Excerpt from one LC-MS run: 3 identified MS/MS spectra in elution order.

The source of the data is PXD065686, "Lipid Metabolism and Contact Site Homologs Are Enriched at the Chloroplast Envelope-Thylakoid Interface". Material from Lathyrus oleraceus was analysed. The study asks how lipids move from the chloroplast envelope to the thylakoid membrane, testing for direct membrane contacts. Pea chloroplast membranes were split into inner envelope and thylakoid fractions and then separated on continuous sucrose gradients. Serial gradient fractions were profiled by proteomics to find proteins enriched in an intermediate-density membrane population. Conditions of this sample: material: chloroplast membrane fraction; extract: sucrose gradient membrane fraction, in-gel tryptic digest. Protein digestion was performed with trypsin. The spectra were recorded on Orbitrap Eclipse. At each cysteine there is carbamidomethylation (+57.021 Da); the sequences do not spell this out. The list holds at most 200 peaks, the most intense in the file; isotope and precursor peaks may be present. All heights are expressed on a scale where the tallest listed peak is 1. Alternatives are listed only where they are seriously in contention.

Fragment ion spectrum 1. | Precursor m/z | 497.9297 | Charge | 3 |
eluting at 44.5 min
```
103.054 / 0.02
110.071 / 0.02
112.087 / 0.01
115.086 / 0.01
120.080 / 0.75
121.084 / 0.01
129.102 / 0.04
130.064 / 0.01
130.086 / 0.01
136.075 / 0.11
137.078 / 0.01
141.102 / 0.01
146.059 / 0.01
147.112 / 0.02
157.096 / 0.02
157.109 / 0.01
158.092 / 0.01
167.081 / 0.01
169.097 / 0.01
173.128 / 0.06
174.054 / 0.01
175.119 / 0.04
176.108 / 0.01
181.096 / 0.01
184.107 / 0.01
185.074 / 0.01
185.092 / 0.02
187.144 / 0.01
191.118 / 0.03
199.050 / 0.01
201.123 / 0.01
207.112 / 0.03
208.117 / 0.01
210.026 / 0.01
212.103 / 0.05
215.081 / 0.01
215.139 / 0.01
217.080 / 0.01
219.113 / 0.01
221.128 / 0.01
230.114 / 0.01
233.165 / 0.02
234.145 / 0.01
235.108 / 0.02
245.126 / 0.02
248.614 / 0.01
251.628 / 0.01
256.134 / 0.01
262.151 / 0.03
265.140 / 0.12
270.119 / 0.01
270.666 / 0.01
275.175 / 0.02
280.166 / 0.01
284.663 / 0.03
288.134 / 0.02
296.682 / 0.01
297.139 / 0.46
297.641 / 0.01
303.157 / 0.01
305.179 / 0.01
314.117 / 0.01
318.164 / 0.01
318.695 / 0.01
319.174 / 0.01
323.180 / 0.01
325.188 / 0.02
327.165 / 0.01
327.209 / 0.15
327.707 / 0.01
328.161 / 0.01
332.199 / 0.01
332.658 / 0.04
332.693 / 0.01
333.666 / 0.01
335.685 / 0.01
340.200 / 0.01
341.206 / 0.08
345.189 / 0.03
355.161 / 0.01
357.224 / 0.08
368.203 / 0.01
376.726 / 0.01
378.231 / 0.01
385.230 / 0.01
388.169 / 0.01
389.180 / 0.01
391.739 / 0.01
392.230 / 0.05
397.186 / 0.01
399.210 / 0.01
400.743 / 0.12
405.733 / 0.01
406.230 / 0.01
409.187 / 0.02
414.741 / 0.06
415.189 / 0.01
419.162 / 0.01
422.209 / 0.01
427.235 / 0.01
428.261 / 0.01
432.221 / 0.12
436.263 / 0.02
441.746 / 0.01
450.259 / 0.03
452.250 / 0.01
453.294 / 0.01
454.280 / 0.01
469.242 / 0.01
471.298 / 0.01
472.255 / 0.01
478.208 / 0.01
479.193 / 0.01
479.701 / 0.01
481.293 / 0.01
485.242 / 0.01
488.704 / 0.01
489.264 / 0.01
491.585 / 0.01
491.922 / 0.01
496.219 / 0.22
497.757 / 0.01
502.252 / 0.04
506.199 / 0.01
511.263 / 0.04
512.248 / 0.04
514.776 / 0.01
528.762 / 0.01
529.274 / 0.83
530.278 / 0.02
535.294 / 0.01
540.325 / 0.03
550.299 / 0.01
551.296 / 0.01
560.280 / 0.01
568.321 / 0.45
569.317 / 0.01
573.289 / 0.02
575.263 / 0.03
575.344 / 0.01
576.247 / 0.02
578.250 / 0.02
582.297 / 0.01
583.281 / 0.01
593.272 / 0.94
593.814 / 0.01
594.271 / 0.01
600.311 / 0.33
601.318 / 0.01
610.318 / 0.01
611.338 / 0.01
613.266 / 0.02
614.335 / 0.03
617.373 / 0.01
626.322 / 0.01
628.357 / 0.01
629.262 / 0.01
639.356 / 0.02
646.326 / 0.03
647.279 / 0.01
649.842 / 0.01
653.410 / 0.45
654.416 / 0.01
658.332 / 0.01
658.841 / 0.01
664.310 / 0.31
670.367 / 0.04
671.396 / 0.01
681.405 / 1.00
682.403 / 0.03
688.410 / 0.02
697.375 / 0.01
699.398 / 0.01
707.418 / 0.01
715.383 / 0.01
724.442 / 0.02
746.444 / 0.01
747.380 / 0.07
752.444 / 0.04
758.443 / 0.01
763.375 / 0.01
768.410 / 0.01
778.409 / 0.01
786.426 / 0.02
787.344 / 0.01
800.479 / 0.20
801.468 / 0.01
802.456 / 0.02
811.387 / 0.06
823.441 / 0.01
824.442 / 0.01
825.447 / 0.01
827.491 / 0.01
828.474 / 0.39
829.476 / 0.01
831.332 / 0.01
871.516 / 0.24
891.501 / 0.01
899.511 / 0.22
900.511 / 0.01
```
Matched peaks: 112.087: immonium R-NH3, 120.080: immonium F, 121.084: immonium F M+1, 141.102: int. AP-CO, 157.096: int. PS-CO, 157.109: y(1)-H2O, 158.092: y(1)-NH3, 167.081: int. PS-H2O, 169.097: int. AP, 173.128: a(2), 175.119: y(1), 184.107: int. PN-CO, 185.092: int. PS, 191.118: int. FA-CO, 201.123: b(2), 212.103: int. PN, 219.113: int. FA, 245.126: y(2)-NH3, 248.614: y(4)++, 262.151: y(2), 265.140: y(5)-CH4SO++, 284.663: b(5)++, 288.134: y(5)-H2O++, 297.139: y(5)++, 297.641: y(5)++ M+1, 325.188: int. PNL, 332.199: b(6)-H2O++, 332.658: y(6)++, 332.693: b(6)-NH3++, 340.200: b(3)-NH3, 341.206: b(6)++, 345.189: y(3)-CH4SO, 357.224: b(3), 368.203: int. RPN, 397.186: y(7)-H2O++, 405.733: b(7)-H2O++, 406.230: b(7)-NH3++, 409.187: y(3), 414.741: b(7)++, 419.162: int. PSM[Oxidation]S, 432.221: y(4)-CH4SO, 436.263: b(4)-H2O, 441.746: b(8)-NH3++, 450.259: b(8)++, 454.280: b(4), 472.255: int. PNLF, 478.208: y(4)-H2O, 479.193: y(4)-NH3, 496.219: y(4), 529.274: y(5)-CH4SO, 530.278: y(5)-CH4SO M+1, 540.325: a(5), 551.296: b(5)-NH3, 568.321: b(5), 575.263: y(5)-H2O, 576.247: y(5)-NH3, 593.272: y(5), 594.271: y(5) M+1, 600.311: y(6)-CH4SO, 601.318: y(6)-CH4SO M+1, 647.279: y(6)-NH3, 653.410: a(6), 654.416: a(6) M+1, 664.310: y(6), 681.405: b(6), 682.403: b(6) M+1, 747.380: y(7)-CH4SO, 800.479: a(7), 828.474: b(7), 829.476: b(7) M+1, 871.516: a(8), 899.511: b(8), 900.511: b(8) M+1
Potential peptides:
  SIRPNLFAPSM[Oxidation]SR: confident
Bonds covered: 11 of 12
Measured neutral mass: 1490.767 Da

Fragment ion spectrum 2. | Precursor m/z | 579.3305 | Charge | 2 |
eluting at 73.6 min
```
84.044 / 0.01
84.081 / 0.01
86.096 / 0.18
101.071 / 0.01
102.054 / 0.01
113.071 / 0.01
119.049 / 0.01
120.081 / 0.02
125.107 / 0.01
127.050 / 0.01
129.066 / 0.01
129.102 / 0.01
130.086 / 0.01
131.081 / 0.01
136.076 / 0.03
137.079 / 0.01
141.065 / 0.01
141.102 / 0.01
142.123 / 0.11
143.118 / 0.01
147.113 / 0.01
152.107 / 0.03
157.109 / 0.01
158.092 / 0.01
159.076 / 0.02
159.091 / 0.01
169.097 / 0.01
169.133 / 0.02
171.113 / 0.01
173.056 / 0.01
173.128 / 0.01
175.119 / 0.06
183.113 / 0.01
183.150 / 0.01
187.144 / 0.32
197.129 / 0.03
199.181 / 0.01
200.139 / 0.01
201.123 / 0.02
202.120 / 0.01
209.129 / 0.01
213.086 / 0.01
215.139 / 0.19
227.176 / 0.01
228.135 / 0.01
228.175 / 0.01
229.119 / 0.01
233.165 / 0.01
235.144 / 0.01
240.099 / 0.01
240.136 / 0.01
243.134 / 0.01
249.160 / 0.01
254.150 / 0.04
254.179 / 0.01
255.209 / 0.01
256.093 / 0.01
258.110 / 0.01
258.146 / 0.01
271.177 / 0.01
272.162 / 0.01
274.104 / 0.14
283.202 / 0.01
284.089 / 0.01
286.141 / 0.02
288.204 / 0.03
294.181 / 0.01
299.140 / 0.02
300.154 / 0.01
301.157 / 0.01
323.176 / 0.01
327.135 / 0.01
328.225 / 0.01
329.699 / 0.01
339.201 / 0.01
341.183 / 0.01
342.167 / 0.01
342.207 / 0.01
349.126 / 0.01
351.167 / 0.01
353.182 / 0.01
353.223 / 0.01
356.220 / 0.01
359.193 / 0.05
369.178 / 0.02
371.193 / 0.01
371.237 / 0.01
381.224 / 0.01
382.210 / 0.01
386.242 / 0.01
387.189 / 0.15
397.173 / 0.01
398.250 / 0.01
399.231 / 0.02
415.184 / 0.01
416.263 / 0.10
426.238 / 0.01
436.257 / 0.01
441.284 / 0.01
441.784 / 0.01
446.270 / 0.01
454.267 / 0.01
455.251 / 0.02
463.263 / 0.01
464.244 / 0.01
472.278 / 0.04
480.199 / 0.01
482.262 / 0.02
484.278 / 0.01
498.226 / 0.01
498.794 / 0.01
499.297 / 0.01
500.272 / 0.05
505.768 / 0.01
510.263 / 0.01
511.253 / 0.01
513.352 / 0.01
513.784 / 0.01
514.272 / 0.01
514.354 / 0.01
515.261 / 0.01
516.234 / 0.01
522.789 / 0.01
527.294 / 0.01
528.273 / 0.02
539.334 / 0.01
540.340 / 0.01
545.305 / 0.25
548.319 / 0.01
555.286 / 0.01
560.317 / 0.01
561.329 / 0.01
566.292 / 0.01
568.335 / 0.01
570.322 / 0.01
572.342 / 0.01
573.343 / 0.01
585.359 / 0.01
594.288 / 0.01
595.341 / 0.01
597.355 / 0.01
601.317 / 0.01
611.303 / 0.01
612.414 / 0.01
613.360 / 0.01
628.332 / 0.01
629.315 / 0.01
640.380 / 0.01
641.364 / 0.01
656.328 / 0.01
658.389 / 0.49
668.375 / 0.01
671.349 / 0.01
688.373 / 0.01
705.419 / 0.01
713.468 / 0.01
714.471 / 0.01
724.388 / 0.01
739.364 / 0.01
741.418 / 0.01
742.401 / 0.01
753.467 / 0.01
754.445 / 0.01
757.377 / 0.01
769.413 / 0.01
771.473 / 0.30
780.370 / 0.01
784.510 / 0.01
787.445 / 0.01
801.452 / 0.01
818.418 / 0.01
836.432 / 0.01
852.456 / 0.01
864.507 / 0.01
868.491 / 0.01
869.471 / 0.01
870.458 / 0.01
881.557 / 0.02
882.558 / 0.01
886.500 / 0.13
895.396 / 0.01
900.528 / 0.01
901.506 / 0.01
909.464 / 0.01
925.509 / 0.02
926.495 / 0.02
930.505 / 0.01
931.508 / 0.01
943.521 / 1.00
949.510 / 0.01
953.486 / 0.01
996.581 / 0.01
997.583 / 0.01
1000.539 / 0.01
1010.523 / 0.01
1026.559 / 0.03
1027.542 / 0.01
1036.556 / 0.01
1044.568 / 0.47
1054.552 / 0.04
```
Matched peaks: 84.044: immonium E-H2O, 86.096: immonium L/I, 101.071: immonium Q, 102.054: immonium E, 131.081: int. TG-CO, 141.065: int. TG-H2O, 157.109: y(1)-H2O, 158.092: y(1)-NH3, 159.076: int. TG, 173.056: int. GD, 175.119: y(1), 187.144: a(2), 197.129: b(2)-H2O, 199.181: int. IL-CO, 201.123: int. DI-CO, 215.139: b(2), 227.176: int. IL, 229.119: int. DI, 240.099: int. EQ-H2O, 243.134: int. LE, 254.150: b(3)-H2O, 256.093: int. TGD-H2O, 258.110: int. EQ, 271.177: y(2)-NH3, 272.162: b(3), 274.104: int. TGD, 286.141: int. GDI, 288.204: y(2), 329.699: y(5)++, 353.182: int. LEQ-H2O, 356.220: int. ILE, 359.193: a(4), 369.178: b(4)-H2O, 371.193: int. LEQ, 386.242: y(6)++, 387.189: b(4), 398.250: y(3)-H2O, 399.231: y(3)-NH3, 416.263: y(3), 463.263: y(8)-H2O++, 472.278: a(5), 482.262: b(5)-H2O, 484.278: int. ILEQ, 500.272: b(5), 513.784: y(9)-H2O++, 514.272: y(9)-NH3++, 522.789: y(9)++, 527.294: y(4)-H2O, 528.273: y(4)-NH3, 545.305: y(4), 570.322: precursor-H2O++, 585.359: a(6), 595.341: b(6)-H2O, 613.360: b(6), 640.380: y(5)-H2O, 641.364: y(5)-NH3, 658.389: y(5), 724.388: b(7)-H2O, 742.401: b(7), 753.467: y(6)-H2O, 754.445: y(6)-NH3, 771.473: y(6), 868.491: y(7)-H2O, 869.471: y(7)-NH3, 870.458: b(8), 886.500: y(7), 925.509: y(8)-H2O, 926.495: y(8)-NH3, 943.521: y(8), 1026.559: y(9)-H2O, 1027.542: y(9)-NH3, 1044.568: y(9)
Potential peptides:
  ITGDILEQLR: confident
Bonds covered: 9 of 9
Source protein: Magnesium transporter (KIW84_057140, A0A9D4X523)
Measured neutral mass: 1156.646 Da
Likely also present: YYIGEIDPATVPLKR (3+, m/z 578.99): 327.135: b(2), 513.352: y(4), 713.468: y(6), 739.364: b(6), 784.510: y(7), 881.557: y(8), 996.581: y(9)

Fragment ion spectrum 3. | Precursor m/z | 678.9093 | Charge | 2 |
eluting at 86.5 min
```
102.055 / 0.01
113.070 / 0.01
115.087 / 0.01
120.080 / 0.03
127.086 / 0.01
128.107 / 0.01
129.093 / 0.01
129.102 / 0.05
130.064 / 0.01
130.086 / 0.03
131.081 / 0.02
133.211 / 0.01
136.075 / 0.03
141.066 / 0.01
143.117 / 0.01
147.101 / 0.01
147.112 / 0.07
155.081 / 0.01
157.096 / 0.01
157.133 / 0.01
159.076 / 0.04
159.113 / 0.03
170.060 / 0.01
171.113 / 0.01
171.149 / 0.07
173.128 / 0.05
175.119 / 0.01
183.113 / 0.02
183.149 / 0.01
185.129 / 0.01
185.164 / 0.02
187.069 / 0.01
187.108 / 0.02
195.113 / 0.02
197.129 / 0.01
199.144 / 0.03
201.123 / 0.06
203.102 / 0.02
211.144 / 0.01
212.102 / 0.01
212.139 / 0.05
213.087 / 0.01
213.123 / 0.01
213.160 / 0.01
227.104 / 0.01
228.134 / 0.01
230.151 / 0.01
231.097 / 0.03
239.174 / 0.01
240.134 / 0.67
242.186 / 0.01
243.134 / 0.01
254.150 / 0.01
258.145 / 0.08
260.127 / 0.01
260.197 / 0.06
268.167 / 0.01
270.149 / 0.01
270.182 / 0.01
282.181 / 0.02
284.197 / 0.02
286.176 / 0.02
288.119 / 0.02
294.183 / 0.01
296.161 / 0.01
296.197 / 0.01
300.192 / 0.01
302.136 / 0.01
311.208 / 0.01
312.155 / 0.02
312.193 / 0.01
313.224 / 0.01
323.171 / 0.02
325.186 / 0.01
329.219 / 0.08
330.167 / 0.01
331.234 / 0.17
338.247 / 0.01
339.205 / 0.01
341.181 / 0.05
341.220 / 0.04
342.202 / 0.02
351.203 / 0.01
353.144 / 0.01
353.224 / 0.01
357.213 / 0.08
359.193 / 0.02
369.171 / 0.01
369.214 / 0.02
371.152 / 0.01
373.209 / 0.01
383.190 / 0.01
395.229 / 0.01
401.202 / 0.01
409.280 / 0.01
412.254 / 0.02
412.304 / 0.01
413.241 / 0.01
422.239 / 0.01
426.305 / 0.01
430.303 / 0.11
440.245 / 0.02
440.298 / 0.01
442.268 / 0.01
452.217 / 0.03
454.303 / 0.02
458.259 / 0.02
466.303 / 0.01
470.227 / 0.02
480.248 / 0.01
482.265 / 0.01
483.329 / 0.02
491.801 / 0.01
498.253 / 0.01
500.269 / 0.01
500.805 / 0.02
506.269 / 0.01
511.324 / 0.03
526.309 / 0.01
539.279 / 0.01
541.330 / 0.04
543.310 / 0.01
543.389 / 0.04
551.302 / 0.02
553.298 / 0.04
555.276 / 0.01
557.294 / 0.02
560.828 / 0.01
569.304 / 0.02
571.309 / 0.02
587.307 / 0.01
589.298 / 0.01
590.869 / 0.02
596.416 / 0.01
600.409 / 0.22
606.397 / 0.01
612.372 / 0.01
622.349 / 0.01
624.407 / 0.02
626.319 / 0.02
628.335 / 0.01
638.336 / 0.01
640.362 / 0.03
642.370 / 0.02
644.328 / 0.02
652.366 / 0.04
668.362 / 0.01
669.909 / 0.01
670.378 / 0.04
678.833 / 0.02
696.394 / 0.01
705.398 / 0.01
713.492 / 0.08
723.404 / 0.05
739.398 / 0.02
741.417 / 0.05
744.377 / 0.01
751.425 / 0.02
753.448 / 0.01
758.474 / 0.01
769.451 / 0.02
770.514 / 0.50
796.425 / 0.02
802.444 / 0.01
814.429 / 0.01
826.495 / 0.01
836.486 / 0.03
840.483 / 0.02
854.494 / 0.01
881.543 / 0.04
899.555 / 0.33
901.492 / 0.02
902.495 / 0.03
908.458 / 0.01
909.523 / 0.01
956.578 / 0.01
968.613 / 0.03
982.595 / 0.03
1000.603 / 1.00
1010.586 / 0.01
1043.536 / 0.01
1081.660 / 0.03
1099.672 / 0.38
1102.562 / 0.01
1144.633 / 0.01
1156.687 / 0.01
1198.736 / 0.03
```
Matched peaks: 102.055: immonium E, 129.102: y(1)-H2O, 130.086: y(1)-NH3, 131.081: a(2), 141.066: b(2)-H2O, 143.117: int. GL-CO, 147.112: y(1), 157.133: int. AL-CO, 159.076: b(2), 159.113: int. SV-CO, 171.113: int. GL, 171.149: int. VV-CO, 173.128: int. VT-CO, 183.113: int. VT-H2O, 185.129: int. AL, 185.164: int. LV-CO, 187.069: int. EG, 187.108: int. SV, 199.144: int. VV, 201.123: int. VT, 203.102: int. TE-CO, 213.087: int. TE-H2O, 213.160: int. LV, 228.134: int. GLG, 230.151: a(3), 231.097: int. TE, 240.134: b(3)-H2O, 242.186: y(2)-H2O, 258.145: b(3), 260.197: y(2), 268.167: int. SVV-H2O, 270.182: int. GLV, 282.181: int. VVT-H2O, 284.197: int. LGL, 286.176: int. SVV, 288.119: int. TEG, 300.192: int. VVT, 312.155: int. VTE-H2O, 313.224: y(3)-H2O, 329.219: a(4), 330.167: int. VTE, 331.234: y(3), 339.205: b(4)-H2O, 341.220: int. GLGL, 357.213: b(4), 401.202: int. TEGL, 430.303: y(4), 458.259: b(5), 491.801: y(10)-H2O++, 500.805: y(10)++, 541.330: y(11)-H2O++, 543.389: y(5), 587.307: b(6), 590.869: y(12)-H2O++, 600.409: y(6), 626.319: b(7)-H2O, 644.328: b(7), 669.909: precursor-H2O++, 713.492: y(7), 739.398: b(8)-H2O, 770.514: y(8), 796.425: b(9)-H2O, 814.429: b(9), 881.543: y(9)-H2O, 899.555: y(9), 982.595: y(10)-H2O, 1000.603: y(10), 1081.660: y(11)-H2O, 1099.672: y(11), 1198.736: y(12)
Potential peptides:
  ASVVTEGLGLVALK: confident
Bonds covered: 12 of 13
Source protein: Ribulose-1,5 bisphosphate carboxylase/oxygenase large subunit N-methyltransferase, chloroplastic (RBCMT, Q43088)
Measured neutral mass: 1355.804 Da